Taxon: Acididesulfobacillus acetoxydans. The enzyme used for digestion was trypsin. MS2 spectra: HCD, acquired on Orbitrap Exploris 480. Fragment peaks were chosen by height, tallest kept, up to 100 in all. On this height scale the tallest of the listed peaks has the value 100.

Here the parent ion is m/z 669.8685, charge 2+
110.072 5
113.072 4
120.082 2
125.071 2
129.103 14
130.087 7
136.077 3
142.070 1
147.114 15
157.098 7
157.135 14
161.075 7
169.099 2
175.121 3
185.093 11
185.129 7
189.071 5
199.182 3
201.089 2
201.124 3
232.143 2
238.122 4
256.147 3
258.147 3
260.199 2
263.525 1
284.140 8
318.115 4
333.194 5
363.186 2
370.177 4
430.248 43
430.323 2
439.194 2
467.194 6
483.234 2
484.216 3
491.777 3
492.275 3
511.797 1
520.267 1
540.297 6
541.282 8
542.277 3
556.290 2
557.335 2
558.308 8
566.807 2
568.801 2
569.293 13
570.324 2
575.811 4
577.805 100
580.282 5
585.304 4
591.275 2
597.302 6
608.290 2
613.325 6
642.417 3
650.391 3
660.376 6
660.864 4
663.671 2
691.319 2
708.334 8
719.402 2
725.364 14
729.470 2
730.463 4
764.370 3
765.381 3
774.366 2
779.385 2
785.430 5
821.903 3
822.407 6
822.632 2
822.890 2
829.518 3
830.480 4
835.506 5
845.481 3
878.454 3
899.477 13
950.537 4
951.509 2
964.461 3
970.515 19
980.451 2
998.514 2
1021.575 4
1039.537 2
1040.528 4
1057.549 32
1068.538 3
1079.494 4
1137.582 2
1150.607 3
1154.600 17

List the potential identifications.
LAPSANNIQPWK [0.99]

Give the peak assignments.
129.103 (y1-H2O) | 130.087 (y1-NH3) | 147.114 (y1) | 157.098 (int. PS-CO) | 157.135 (a2) | 169.099 (int. AP) | 185.093 (int. PS) | 185.129 (b2) | 256.147 (int. PW-CO) | 284.140 (int. PW) | 333.194 (y2) | 370.177 (int. PSAN) | 430.248 (y3) | 484.216 (int. PSANN) | 520.267 (y9-H2O++) | 540.297 (y4-H2O) | 541.282 (y4-NH3) | 558.308 (y4) | 568.801 (y10-H2O++) | 569.293 (y10-NH3++) | 577.805 (y10++) | 597.302 (int. PSANNI) | 613.325 (y11++) | 660.864 (precursor-H2O++) | 785.430 (y6) | 899.477 (y7) | 970.515 (y8) | 1039.537 (y9-H2O) | 1040.528 (y9-NH3) | 1057.549 (y9) | 1137.582 (y10-NH3) | 1154.600 (y10)

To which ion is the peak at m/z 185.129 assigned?
m/z 185.129 is identified as b2, representing the first 2 residues (LA), charge 1+.

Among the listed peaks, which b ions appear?
b2.